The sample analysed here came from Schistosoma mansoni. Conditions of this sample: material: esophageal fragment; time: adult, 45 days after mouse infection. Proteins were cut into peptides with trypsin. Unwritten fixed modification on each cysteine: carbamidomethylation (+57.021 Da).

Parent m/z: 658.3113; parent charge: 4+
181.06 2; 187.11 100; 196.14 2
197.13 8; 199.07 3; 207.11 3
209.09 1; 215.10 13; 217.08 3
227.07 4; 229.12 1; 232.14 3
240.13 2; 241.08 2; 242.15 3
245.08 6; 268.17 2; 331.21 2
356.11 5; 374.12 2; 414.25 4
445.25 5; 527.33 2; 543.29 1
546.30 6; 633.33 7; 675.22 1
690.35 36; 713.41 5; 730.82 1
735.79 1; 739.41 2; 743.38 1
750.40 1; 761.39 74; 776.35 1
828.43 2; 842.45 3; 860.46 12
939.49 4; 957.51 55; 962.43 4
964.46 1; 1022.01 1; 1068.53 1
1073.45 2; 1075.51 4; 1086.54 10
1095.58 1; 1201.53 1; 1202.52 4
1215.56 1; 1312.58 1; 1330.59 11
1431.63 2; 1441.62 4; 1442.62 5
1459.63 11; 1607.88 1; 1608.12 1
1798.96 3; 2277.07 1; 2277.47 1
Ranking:
1. DVEDEEDWIREKEPVAGSTNVGR | 0.99
Modified residues: none | Elemental formula: C110H172N32O43 | Calculated mass: 2629.2256 Da | Intensity explained: 79% | Bonds covered: 13 of 22
Assigned peaks:
187.11 a2
197.13 int PV
215.10 b2
217.08 int ED-28
227.07 int ED-18
229.12 int VE
232.14 y2
245.08 int ED
268.17 int PVA
331.21 y3
356.11 int EDE-18
374.12 int EDE
414.25 int REK
445.25 y4
527.33 int IREK
543.29 int REKE
546.30 y5
633.33 y6
690.35 y7
743.38 y8-18
750.40 y14^2
761.39 y8
842.45 y9-18
860.46 y9
957.51 y10
962.43 b16-17^2
1022.01 y18^2
1798.96 y16